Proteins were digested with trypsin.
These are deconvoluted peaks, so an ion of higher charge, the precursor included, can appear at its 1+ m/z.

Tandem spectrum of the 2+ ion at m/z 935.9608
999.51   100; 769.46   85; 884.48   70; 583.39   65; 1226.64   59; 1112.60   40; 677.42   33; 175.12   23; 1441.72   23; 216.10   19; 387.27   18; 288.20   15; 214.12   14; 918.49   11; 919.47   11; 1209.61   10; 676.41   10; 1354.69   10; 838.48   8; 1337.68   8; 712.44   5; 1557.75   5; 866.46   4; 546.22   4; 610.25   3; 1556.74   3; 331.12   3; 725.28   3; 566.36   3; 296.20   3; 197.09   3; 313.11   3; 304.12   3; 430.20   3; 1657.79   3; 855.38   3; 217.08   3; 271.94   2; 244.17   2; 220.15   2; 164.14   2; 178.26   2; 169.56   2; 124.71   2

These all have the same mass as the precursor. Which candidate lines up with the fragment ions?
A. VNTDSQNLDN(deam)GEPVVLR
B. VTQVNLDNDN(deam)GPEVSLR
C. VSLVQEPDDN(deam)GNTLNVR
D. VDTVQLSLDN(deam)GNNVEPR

A; VNTDSQNLDN(deam)GEPVVLR.

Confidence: 0.99
Annotation: 999.51 y(9), 769.46 y(7), 884.48 y(8), 583.39 y(5), 1226.64 y(11), 1112.60 y(10), 175.12 y(1), 1441.72 y(13), 216.10 int(NT), 387.27 y(3), 288.20 y(2), 214.12 b(2), 1209.61 y(11)-NH3, 1354.69 y(12), 1337.68 y(12)-NH3, 712.44 y(6), 331.12 int(NTD), 566.36 y(5)-NH3, 296.20 int(PVV), 197.09 b(2)-NH3, 304.12 int(TDS), 430.20 b(4), 1657.79 y(15), 855.38 b(8)-NH3, 217.08 int(TD)